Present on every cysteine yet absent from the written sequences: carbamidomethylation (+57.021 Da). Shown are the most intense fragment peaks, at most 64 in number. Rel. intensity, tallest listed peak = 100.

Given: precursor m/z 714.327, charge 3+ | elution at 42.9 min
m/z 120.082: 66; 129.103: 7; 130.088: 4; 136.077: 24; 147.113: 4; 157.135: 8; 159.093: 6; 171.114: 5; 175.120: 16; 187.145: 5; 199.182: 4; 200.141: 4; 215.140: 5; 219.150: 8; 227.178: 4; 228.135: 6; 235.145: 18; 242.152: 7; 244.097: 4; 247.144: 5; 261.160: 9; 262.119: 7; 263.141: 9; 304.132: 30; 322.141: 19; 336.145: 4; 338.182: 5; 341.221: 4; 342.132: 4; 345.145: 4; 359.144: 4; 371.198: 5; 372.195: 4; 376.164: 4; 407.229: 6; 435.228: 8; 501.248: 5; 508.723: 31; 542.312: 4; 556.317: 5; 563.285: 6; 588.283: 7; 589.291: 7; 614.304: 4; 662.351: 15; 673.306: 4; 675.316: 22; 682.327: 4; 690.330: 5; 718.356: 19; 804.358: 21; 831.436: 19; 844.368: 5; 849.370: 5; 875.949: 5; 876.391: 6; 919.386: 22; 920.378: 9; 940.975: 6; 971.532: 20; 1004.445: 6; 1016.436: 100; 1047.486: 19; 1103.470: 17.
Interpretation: SSFLQVFNNSPDESSYYR isolated at M+1
Probability: 0.80
Other possibilities: SSFLQVFN[Deamidated]NSPDESSYYR, probability 0.05
Protein match: Protein transport protein Sec23A (SEC23A, Q15436) | Taxon: Homo sapiens
What each peak is (top candidate): 1016.436 y8, 120.082 Imm-F, 508.723 y8++, 304.132 b3-H2O, 136.077 Imm-Y, 675.316 y5, 919.386 y7, 804.358 y6, 322.141 b3, 1103.470 y9, 175.120 y1, 662.351 b6, 261.160 internal FL, 435.228 b4, 219.150 internal VF-CO, 242.152 internal LQ, 589.291 y4 13C, 262.119 internal FN, 588.283 y4, 563.285 b5, 407.229 a4, 228.135 internal QV, 338.182 y2, 844.368 y14-H2O++, 501.248 y3, 247.144 internal VF, 342.132 internal PDE, 341.221 internal LQV, 376.164 internal FNN, 200.141 internal QV-CO

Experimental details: The specimen is from Homo sapiens. Enzyme used for proteolysis: trypsin. The data were collected using HCD fragmentation.